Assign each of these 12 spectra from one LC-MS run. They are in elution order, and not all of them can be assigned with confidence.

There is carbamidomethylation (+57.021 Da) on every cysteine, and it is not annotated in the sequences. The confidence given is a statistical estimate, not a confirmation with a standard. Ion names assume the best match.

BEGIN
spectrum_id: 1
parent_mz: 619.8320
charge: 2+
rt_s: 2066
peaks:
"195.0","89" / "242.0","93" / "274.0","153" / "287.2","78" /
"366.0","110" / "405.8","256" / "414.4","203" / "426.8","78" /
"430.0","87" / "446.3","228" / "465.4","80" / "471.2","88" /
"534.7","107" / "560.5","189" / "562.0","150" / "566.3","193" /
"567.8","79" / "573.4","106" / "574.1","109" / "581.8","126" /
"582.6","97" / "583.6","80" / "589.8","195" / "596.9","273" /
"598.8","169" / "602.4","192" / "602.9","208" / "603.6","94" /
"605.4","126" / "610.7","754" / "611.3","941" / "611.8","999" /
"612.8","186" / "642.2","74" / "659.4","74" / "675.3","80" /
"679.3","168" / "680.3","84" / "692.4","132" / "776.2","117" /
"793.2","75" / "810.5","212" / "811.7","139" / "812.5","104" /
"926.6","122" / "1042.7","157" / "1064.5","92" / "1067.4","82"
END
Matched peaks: 274.0 y2, 446.3 y4, 560.5 y5, 810.5 y7, 405.8 y7^2, 1067.4 y10, 534.7 y10^2, 566.3 b6, 679.3 b7, 793.2 b8, 1064.5 b11, 611.3 precursor-H2O^2, 680.3 b7+i, 811.7 y7+i
Possible peptides: {"GNAADHLNTAVR": 0.80}

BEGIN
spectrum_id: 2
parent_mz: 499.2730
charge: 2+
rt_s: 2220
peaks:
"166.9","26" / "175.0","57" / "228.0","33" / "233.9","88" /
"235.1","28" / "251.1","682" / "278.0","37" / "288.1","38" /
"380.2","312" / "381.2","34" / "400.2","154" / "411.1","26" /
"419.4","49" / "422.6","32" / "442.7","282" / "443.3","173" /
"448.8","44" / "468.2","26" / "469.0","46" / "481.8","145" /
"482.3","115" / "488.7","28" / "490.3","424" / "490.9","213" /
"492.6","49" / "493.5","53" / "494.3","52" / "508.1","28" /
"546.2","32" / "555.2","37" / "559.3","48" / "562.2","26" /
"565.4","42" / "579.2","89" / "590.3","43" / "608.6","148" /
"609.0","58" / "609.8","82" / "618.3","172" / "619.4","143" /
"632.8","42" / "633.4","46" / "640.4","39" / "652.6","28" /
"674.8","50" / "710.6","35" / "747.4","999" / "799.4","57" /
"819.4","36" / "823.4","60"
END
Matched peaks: 175.0 y1, 288.1 y2, 618.3 y6, 747.4 y7, 442.7 y8^2, 251.1 b2, 380.2 b3, 508.1 b5, 579.2 b6, 823.4 b8, 381.2 b3+i
Possible peptides: {"IHEGAAMLR": 0.95}
Molecular formula: C42H72N14O12S; Precursor error: +14.0 ppm; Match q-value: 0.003

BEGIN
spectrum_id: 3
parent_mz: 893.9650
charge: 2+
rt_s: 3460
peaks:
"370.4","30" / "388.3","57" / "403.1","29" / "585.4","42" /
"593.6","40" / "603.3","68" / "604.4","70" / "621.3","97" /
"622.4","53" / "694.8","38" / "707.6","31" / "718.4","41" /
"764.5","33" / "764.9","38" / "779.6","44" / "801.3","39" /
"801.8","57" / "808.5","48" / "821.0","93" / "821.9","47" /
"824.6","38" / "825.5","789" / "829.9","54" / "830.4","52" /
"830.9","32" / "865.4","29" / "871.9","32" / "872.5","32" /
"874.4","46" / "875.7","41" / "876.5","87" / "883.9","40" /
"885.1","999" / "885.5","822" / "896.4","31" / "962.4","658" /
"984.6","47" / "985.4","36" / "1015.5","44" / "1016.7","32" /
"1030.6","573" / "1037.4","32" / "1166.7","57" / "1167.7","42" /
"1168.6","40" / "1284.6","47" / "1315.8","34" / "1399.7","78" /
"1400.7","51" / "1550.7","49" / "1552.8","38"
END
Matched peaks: 388.3 y3, 825.5 y7, 1166.7 y10, 621.3 b6, 718.4 b7, 962.4 b9, 1284.6 b12, 1399.7 b13, 821.0 b15^2, 370.4 y3-H2O, 808.5 y7-NH3, 603.3 b6-H2O, 885.1 precursor-H2O^2, 622.4 b6+i, 1167.7 y10+i, 1400.7 b13+i
Possible peptides: {"TATVTFPEDHANDKLK": 0.85}
Molecular formula: C78H123N21O27; Precursor error: +14.4 ppm; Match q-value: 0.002

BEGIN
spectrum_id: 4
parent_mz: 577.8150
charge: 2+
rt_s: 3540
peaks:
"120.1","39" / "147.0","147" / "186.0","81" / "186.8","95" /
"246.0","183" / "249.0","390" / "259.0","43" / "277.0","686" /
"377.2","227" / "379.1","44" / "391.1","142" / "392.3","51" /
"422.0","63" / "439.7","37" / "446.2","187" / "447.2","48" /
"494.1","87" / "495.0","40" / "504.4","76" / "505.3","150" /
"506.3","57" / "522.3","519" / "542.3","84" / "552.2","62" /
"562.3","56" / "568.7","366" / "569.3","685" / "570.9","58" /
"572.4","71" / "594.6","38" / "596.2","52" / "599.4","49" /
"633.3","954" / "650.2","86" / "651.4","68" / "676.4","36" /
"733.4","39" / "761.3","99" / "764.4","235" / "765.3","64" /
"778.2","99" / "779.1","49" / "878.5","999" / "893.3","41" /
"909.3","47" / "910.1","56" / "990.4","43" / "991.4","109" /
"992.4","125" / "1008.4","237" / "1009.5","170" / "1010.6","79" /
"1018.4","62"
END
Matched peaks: 147.0 y1, 246.0 y2, 522.3 y4, 878.5 y8, 439.7 y8^2, 991.4 y9, 277.0 b2, 562.3 b5, 633.3 b6, 909.3 b8, 1008.4 b9, 391.1 y3-H2O, 504.4 y4-H2O, 505.3 y4-NH3, 259.0 b2-H2O, 990.4 b9-H2O, 249.0 a2, 568.7 precursor-H2O^2, 392.3 y3-H2O+i, 506.3 y4-NH3+i, 1009.5 b9+i
Possible peptides: {"YLDGLAIYVK": 0.65}

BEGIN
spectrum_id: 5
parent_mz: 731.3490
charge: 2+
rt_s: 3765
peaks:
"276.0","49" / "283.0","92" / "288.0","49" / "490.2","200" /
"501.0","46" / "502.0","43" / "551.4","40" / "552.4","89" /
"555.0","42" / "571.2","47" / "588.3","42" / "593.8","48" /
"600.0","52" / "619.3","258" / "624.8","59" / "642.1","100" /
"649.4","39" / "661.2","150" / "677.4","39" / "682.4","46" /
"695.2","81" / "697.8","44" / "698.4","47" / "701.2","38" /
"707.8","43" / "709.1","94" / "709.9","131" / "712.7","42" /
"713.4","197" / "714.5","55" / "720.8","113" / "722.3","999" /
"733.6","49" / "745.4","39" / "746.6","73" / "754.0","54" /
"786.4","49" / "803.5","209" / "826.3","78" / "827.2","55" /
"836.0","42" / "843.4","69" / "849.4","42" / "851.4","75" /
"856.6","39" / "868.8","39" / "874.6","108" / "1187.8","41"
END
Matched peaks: 490.2 y4, 619.3 y5, 803.5 y7, 874.6 y8, 588.3 b5, 843.4 b8, 786.4 y7-NH3, 856.6 y8-H2O, 571.2 b5-NH3, 642.1 b6-NH3, 713.4 b7-NH3, 826.3 b8-NH3, 722.3 precursor-H2O^2
Possible peptides: {"QSEQDAALEDSLR": 0.90}
Molecular formula: C58H96N18O26; Precursor error: +6.2 ppm; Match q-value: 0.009

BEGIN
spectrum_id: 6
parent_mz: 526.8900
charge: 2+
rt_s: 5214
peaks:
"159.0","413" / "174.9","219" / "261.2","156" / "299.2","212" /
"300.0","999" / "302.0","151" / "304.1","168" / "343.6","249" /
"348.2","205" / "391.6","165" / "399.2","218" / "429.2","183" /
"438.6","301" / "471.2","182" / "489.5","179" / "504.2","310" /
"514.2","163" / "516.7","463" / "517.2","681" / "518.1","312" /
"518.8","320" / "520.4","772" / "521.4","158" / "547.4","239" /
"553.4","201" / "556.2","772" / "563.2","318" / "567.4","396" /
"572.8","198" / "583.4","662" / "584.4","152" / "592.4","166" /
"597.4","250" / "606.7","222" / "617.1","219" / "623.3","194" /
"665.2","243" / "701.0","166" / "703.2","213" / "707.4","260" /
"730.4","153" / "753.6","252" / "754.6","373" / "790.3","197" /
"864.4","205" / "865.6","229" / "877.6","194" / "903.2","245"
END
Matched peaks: no ion series assigned
Possible peptides: unidentified

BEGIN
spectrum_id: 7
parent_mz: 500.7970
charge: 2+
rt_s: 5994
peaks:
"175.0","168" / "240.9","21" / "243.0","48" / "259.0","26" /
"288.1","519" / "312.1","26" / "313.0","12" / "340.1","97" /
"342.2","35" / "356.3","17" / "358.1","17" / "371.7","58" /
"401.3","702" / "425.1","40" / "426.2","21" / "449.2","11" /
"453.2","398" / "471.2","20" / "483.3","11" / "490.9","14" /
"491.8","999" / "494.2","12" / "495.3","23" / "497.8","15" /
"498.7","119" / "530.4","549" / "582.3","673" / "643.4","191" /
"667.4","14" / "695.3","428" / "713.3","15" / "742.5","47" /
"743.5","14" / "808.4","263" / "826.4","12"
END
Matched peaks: 175.0 y1, 288.1 y2, 401.3 y3, 530.4 y4, 643.4 y5, 742.5 y6, 371.7 y6^2, 259.0 b2, 358.1 b3, 471.2 b4, 713.3 b6, 826.4 b7, 340.1 b3-H2O, 453.2 b4-H2O, 582.3 b5-H2O, 695.3 b6-H2O, 808.4 b7-H2O, 491.8 precursor-H2O^2, 743.5 y6+i
Possible peptides: {"EEVLEILR": 0.95}
Molecular formula: C44H77N11O15; Precursor error: +19.4 ppm; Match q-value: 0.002

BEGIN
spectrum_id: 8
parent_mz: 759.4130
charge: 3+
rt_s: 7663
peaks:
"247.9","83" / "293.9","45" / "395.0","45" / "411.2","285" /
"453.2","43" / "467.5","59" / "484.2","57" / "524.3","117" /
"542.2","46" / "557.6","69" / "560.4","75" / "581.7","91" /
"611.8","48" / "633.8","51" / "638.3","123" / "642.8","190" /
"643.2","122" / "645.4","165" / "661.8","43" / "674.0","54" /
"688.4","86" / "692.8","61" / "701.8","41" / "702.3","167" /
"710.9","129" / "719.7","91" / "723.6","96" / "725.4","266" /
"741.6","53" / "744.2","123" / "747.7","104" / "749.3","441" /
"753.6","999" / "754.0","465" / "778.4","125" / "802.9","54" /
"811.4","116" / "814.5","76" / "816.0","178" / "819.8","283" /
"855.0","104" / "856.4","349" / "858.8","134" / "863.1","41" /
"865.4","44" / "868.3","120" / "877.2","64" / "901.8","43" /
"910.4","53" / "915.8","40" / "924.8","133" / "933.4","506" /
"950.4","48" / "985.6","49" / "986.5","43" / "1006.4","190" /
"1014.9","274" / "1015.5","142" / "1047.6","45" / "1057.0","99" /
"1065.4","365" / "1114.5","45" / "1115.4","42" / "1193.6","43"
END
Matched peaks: 868.3 y6, 1015.5 y7, 581.7 y8^2, 858.8 y13^2, 1057.0 y16^2, 1114.5 b9, 753.6 precursor-H2O^3
Possible peptides: {"YFHLLIQAKFFKEHLWR": 0.70}

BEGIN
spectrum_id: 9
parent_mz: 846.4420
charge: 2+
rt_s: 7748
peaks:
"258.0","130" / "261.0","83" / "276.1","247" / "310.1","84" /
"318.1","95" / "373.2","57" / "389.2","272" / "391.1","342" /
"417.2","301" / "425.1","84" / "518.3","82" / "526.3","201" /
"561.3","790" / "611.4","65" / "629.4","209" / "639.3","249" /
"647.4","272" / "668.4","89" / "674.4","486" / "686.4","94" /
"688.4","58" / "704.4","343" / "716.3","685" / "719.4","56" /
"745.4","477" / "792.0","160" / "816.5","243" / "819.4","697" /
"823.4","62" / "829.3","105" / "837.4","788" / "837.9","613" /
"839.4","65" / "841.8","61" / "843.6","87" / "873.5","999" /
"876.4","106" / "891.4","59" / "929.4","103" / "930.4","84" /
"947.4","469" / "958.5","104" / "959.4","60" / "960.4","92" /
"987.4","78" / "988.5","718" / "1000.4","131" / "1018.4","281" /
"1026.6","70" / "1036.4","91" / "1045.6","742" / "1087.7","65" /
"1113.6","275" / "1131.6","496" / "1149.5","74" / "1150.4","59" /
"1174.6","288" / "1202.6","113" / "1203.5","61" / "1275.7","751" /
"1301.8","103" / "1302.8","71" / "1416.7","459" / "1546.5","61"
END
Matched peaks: 561.3 y5, 674.4 y6, 373.2 y7^2, 876.4 y8, 947.4 y9, 1174.6 y11, 518.3 b4, 816.5 b7, 1018.4 b9, 1131.6 b10, 716.3 b13^2, 929.4 b8-H2O, 1000.4 b9-H2O, 1113.6 b10-H2O, 745.4 y7 or b6, 837.4 precursor-H2O^2
Possible peptides: {"FVDRINAMALKNGSR": 0.90}
Molecular formula: C72H122N24O21S; Precursor error: -14.3 ppm; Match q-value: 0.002

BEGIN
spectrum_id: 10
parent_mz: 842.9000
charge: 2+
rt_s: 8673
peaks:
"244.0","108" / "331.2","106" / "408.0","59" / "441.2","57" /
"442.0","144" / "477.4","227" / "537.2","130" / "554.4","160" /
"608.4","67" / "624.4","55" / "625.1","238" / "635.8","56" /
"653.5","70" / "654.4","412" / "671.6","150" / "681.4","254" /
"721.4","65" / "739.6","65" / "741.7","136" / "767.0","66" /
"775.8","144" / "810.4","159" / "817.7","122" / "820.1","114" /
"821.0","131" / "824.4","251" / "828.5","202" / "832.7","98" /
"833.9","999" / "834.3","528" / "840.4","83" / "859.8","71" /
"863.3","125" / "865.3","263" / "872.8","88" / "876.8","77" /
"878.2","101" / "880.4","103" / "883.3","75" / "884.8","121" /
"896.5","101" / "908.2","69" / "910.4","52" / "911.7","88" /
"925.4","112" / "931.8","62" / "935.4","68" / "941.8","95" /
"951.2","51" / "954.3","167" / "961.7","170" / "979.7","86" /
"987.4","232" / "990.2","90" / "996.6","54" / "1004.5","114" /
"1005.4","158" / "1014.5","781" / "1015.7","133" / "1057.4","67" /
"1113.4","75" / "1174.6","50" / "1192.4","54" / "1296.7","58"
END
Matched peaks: 477.4 y5, 624.4 y6, 681.4 y7, 828.5 y8, 1014.5 y9, 1004.5 b9, 996.6 y9-H2O, 441.2 b5-H2O, 554.4 b6-H2O, 653.5 b7-H2O, 654.4 b7-NH3, 671.6 b7 or y12^2, 833.9 precursor-H2O^2
Possible peptides: {"QSGADLVWFGFSEGGK": 0.90}
Molecular formula: C77H109N19O24; Precursor error: -2.3 ppm; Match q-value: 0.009

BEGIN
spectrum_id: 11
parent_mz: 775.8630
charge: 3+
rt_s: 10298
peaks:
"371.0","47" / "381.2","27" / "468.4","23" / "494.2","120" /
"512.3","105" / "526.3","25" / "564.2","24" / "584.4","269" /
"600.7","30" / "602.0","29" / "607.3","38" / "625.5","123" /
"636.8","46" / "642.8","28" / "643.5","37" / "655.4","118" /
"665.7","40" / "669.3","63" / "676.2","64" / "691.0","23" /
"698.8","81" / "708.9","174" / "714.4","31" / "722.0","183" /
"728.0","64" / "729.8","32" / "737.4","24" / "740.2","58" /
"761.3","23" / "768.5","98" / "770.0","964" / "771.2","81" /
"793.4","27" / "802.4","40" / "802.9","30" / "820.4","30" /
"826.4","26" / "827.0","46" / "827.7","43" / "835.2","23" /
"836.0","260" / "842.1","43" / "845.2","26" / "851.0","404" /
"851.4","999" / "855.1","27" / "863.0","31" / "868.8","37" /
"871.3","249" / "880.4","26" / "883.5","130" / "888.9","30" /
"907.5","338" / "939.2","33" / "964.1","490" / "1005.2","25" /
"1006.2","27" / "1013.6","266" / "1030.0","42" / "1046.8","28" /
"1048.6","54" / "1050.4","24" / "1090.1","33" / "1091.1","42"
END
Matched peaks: no ion series assigned
Possible peptides: none found

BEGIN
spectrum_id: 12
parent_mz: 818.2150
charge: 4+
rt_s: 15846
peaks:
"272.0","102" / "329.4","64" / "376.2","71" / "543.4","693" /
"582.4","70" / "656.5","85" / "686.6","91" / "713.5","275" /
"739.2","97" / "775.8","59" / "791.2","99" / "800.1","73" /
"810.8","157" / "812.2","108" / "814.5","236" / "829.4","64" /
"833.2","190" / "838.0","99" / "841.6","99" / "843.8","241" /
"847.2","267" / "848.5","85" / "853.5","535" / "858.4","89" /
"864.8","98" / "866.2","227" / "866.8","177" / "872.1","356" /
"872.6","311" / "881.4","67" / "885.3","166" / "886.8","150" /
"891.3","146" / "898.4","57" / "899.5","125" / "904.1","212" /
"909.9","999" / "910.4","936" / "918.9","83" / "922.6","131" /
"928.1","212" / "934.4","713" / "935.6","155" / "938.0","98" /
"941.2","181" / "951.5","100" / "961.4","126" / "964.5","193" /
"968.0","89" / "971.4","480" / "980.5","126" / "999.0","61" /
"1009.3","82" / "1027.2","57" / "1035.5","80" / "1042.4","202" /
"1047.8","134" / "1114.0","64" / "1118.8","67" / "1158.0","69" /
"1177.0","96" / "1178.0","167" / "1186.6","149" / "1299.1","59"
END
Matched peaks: no ion series assigned
Possible peptides: unknown

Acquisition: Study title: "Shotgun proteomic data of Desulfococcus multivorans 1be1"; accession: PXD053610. Sample from Desulfococcus multivorans DSM 2059. The proteins underwent trypsin digestion. Instrument used: Bruker Daltonics amaZon series. Fragments were measured at unit resolution, so match them within 0.5 m/z.